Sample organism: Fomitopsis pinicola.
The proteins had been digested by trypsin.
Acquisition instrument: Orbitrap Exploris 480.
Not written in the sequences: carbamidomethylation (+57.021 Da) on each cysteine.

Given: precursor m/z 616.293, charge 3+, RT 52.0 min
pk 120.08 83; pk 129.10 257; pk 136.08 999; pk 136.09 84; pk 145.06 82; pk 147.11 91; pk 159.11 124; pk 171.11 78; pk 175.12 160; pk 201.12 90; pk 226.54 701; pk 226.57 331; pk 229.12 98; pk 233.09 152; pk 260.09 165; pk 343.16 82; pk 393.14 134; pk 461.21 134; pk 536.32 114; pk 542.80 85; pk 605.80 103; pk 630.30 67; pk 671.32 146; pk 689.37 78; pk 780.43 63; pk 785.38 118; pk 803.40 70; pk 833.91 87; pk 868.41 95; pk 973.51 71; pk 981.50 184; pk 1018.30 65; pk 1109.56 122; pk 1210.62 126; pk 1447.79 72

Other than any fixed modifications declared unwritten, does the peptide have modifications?
None to report.

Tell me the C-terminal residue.
The residue is arginine (R).

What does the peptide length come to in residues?
Its length is 15 residues.

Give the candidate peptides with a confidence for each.
YNDLMTQSDKDFITR
Estimated confidence: 99%

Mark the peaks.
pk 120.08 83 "imm F"; pk 129.10 257 "?"; pk 136.08 999 "imm Y"; pk 136.09 84 "?"; pk 145.06 82 "?"; pk 147.11 91 "?"; pk 159.11 124 "?"; pk 171.11 78 "?"; pk 175.12 160 "y1"; pk 201.12 90 "DL-CO internal"; pk 226.54 701 "?"; pk 226.57 331 "?"; pk 229.12 98 "DL internal"; pk 233.09 152 "?"; pk 260.09 165 "?"; pk 343.16 82 "NDL internal"; pk 393.14 134 "b3"; pk 461.21 134 "DLMT internal"; pk 536.32 114 "y4"; pk 542.80 85 "?"; pk 605.80 103 "y10(2+)"; pk 630.30 67 "?"; pk 671.32 146 "y11(2+)"; pk 689.37 78 "?"; pk 780.43 63 "?"; pk 785.38 118 "y13(2+)"; pk 803.40 70 "?"; pk 833.91 87 "?"; pk 868.41 95 "?"; pk 973.51 71 "?"; pk 981.50 184 "y8"; pk 1018.30 65 "?"; pk 1109.56 122 "y9"; pk 1210.62 126 "y10"; pk 1447.79 72 "?"

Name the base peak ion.
The ion observed at m/z 136.08 is imm Y. It represents the immonium ion of tyrosine.

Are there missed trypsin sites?
Total missed: 1 (after K10).

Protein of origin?
mRNA decay factor PAT1 domain-containing protein (DAEQUDRAFT_731228, A0A165MGS0, Daedalea quercina), residues 450 to 464; the same sequence is also encoded elsewhere (other genes: 1).

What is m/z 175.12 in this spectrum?
Assignment for m/z 175.12: y1, i.e. the last residue (R), charge 1+.